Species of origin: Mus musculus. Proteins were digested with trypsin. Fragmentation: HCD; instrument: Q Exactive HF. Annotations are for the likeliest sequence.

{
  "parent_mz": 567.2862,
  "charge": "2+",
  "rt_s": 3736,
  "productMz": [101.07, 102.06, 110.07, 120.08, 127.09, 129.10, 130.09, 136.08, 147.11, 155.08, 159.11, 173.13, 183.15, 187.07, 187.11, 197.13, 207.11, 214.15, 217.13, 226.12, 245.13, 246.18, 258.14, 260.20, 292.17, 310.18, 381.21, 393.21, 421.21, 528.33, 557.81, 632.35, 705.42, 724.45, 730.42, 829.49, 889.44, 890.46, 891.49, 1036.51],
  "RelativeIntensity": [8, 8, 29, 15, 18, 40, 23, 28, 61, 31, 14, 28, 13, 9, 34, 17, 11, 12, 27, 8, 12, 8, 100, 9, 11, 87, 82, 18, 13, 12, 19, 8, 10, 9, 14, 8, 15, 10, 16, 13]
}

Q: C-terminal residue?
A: It is lysine (K).

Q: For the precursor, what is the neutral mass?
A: (m/z − 1.00728) × 2 = 1132.558 Da.

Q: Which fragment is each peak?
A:
imm(Q)	101.07
imm(E)	102.06
imm(F)	120.08
y1-H2O	129.10
y1-NH3	130.09
y1	147.11
a2	217.13
b2	245.13
y2	246.18
y7	889.44
y8	1036.51

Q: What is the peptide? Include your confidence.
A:
1. PFEQAWEVK (0.99)

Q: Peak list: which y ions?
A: y1, y2, y7 and y8.

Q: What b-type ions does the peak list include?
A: b2.

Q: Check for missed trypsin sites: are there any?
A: It has none.